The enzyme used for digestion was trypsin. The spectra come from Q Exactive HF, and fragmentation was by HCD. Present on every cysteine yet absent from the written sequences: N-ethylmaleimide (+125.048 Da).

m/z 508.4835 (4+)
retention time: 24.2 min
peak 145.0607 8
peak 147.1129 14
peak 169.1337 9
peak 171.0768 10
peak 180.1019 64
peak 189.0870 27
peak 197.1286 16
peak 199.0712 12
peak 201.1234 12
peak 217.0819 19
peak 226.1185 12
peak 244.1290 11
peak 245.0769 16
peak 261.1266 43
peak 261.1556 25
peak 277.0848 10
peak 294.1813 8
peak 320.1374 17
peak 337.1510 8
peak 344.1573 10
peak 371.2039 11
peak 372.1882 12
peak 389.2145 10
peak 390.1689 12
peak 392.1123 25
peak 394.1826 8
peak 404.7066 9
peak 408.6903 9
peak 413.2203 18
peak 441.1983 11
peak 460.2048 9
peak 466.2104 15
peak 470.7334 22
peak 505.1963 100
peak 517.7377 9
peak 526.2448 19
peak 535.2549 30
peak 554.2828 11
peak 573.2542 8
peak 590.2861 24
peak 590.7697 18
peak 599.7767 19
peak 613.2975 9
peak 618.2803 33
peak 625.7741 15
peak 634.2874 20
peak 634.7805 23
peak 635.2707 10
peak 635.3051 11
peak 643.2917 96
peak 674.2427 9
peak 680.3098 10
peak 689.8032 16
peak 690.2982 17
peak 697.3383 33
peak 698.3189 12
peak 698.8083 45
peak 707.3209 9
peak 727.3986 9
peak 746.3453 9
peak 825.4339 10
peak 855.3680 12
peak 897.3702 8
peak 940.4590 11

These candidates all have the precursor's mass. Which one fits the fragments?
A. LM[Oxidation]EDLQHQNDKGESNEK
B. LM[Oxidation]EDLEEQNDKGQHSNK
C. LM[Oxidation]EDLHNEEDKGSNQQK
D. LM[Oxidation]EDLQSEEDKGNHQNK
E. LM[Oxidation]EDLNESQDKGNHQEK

Option D. Per candidate, the matched b and y ions number 8 for A, 8 for B, 6 for C, 17 for D and 6 for E.

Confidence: almost certain, 99%
Explained peaks: y1 (147.1129), internal SE-CO (189.0870), b2-CH4SO (197.1286), internal SE-H2O (199.0712), internal SE (217.0819), y2-NH3 (244.1290), internal ED (245.0769), b2 (261.1266), y2 (261.1556), internal M[Oxidation]E (277.0848), y3-H2O (371.2039), y3-NH3 (372.1882), y3 (389.2145), b3 (390.1689), internal M[Oxidation]ED (392.1123), y7-NH3++ (404.7066), y7++ (413.2203), b4-CH4SO (441.1983), y8++ (470.7334), b4 (505.1963), y9-H2O++ (526.2448), y9++ (535.2549), b5-CH4SO (554.2828), a5 (590.2861), y10-H2O++ (590.7697), y10++ (599.7767), b5 (618.2803), y11-H2O++ (634.2874), y11-NH3++ (634.7805), y11++ (643.2917), y6-NH3 (680.3098), y6 (697.3383), y12-H2O++ (698.3189), y12-NH3++ (698.8083), y12++ (707.3209), b6 (746.3453), y7 (825.4339), y8 (940.4590)